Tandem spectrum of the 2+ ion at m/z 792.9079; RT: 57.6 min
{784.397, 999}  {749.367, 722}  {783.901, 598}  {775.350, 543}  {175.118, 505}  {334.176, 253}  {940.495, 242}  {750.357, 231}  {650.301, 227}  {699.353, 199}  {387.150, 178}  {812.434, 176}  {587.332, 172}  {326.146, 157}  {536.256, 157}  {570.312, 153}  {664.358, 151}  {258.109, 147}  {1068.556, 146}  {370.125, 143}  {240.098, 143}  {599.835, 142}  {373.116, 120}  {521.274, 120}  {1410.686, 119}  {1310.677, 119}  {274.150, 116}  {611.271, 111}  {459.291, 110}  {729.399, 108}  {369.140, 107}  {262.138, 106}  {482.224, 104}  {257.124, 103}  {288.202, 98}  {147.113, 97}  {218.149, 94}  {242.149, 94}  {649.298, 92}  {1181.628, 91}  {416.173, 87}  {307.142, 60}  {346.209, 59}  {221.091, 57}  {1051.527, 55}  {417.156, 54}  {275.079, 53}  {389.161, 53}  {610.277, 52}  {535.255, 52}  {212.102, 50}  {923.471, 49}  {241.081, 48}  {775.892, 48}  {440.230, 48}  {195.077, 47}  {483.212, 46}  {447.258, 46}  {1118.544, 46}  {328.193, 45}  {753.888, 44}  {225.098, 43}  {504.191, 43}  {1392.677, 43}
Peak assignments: y1 +R 175.118; y4 +QQR 587.332; y9 2+ 599.835; y10 2+ +E 664.358; b2 +QE 258.109; b3 +E 387.150; b11 1410.686; y4-NH3 570.312; y5-NH3 699.353; y6-NH3 812.434; y7-NH3 940.495; y8-NH3 1068.556; y9-NH3 1181.628; y10-NH3 1310.677; b2-H2O 240.098; b2-NH3 241.081; b3-H2O 369.140; b3-NH3 370.125; b4-H2O 482.224; b4-NH3 483.212; b5-H2O 610.277; b5-NH3 611.271; b11-H2O 1392.677; precursor-H2O 2+ 783.901; precursor-NH3 2+ 784.397; internal LQ 242.149; internal QQ 257.124
Ranked matches:
#1 QEELQQLEQQRR, probability 90%
Molecular formula: C64H109N23O24; Theoretical neutral mass: 1583.8016 Da; Intensity explained: 54%; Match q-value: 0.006; From protein: Plectin (PLEC, Q15149); Residues: 2707-2718; Protein's organism: Homo sapiens; Observed mass: 1583.801 Da; Stretches of unproven order: Q1-E2, L4-E8, Q9-R11

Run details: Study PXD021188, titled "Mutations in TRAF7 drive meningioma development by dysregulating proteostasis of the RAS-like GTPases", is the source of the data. Material from Homo sapiens was analysed. Sample conditions: material: primary meningeal cells; extract: tryptic digest, total proteome. Enzyme: trypsin. The mass spectrometer used for acquisition was Q Exactive HF.